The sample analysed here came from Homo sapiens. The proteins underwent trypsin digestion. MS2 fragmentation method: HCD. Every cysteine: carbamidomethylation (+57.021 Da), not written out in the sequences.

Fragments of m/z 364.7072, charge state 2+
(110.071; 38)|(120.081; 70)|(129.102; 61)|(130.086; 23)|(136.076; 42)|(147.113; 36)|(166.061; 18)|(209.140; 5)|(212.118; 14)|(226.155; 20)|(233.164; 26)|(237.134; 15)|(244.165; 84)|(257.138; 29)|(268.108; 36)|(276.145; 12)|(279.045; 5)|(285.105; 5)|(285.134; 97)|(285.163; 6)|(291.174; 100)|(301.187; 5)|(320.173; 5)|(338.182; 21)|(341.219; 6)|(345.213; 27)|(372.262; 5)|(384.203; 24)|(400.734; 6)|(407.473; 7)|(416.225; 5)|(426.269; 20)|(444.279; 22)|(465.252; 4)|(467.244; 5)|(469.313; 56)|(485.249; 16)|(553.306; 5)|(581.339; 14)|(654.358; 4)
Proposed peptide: FHVTPK (secure, 99%)
Mods: none
Theoretical neutral mass: 727.4017 Da
Precursor error: -2.6 ppm
Explained intensity: 73%
Cleavages seen: 5 of 5
Taxon: Homo sapiens
Neutral mass: 727.400 Da
Interpreted peaks: imm H at 110.071, imm F at 120.081, y1-H2O at 129.102, y1-NH3 at 130.086, y1 at 147.113, internal HV-CO at 209.140, y2-H2O at 226.155, internal HV at 237.134, y2 at 244.165, a2 at 257.138, b2 at 285.134, y5^2 at 291.174, internal HVT-H2O at 320.173, internal HVT at 338.182, y3 at 345.213, b3 at 384.203, y4-H2O at 426.269, y4 at 444.279, b4-H2O at 467.244, b4 at 485.249, y5 at 581.339